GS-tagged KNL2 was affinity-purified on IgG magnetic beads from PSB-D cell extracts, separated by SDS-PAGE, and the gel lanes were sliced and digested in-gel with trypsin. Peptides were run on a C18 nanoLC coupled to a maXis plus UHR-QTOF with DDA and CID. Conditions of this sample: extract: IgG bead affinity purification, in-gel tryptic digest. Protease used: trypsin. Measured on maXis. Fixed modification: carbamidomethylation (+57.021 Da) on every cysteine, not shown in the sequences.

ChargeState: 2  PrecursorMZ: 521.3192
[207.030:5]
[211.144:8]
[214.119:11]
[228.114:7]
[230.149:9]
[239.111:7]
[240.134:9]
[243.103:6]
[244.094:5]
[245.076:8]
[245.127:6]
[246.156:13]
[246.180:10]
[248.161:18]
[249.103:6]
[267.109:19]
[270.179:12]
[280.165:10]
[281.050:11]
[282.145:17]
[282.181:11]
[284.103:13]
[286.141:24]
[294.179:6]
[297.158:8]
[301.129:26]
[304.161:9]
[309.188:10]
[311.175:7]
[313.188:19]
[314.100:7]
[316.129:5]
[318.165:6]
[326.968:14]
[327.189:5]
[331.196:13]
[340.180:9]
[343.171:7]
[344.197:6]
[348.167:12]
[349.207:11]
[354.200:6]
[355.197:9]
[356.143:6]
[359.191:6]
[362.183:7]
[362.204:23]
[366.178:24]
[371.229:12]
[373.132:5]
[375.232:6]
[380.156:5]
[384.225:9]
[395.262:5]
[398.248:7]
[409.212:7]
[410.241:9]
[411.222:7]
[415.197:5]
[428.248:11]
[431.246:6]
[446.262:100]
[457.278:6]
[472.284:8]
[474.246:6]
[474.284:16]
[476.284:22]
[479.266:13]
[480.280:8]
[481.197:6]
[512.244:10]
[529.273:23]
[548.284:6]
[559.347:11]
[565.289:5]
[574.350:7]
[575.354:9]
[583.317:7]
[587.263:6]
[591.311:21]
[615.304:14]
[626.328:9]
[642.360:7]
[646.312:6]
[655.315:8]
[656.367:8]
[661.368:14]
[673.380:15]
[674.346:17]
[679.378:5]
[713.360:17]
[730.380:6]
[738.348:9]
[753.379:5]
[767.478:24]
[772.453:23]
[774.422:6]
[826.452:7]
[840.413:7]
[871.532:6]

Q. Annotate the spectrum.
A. y2 +TK = 248.16, y3 +T = 349.21, y4 +P = 446.26, y5 +I = 559.35, y6 +N = 673.38, y7 +V = 772.45, y8 +V = 871.53, b3 +GIV = 270.18, y2-H2O = 230.15, y3-H2O = 331.20, y4-H2O = 428.25, y6-NH3 = 656.37, int VVN = 313.19

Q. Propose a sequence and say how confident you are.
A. GIVVNIPTTK
P(correct): 99%
Lower-ranked matches: none

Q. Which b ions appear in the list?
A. b3.

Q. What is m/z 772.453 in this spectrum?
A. It is y7 at m/z 772.453: the last 7 residues (VNIPTTK), charge 1+.

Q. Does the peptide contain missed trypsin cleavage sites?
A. None present.

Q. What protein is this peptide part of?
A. Protein INVOLVED IN DE NOVO 2 (IDN2, Q8VZ79), residues 133 to 142; it is shared, with other genes numbering 7.